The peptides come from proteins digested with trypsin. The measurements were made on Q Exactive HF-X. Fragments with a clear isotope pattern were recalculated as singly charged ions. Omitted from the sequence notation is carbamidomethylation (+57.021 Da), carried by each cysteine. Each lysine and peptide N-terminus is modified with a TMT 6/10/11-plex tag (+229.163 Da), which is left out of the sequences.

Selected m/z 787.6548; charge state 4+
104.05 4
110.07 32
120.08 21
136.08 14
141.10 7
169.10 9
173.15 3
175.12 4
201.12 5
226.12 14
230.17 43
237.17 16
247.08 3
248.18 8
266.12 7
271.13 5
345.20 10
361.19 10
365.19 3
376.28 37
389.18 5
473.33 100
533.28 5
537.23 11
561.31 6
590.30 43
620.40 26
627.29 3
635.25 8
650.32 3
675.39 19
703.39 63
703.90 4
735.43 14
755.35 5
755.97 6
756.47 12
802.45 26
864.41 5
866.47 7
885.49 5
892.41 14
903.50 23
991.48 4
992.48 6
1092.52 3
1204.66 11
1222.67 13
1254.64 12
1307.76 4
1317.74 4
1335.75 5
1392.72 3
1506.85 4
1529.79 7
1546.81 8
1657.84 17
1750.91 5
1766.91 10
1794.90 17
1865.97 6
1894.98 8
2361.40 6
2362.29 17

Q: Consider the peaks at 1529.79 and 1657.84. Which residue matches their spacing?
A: The two peaks differ by 128.05; this matches glutamine (Q), residue mass 128.06.

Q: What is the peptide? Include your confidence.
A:
1) DSTGIVTPSGTFHQHVPAGYMDFPK	99%

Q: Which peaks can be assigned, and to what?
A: 104.05 is Imm-M, 110.07 is Imm-H, 120.08 is Imm-F, 136.08 is Imm-Y, 141.10 is internal-PA-28, 169.10 is internal-PA, 201.12 is internal-VT, 226.12 is internal-PAG, 230.17 is intact tag, 237.17 is y2^2, 247.08 is internal-MD, 266.12 is internal-HQ, 345.20 is b1, 365.19 is internal-QHV, 376.28 is y1, 389.18 is internal-PAGY, 473.33 is y2, 533.28 is b3, 590.30 is b4, 620.40 is y3, 627.29 is internal-PSGTFH, 635.25 is internal-PAGYMD, 675.39 is a5, 703.39 is b5, 735.43 is y4, 802.45 is b6, 866.47 is y5, 885.49 is b7-18, 903.50 is b7, 1254.64 is y9, 1392.72 is b12, 1529.79 is b13, 1657.84 is b14, 1766.91 is a15, 1794.90 is b15

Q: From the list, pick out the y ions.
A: y1, y2, y3, y4, y5 and y9.

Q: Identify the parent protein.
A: Ankyrin repeat domain-containing protein 17 (ANKRD17, O75179), residues 2503 to 2527.

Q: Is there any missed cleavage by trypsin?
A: No, none.

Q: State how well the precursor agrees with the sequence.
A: The calculated m/z equals 787.6548; accordingly, the error equals 0.0 ppm.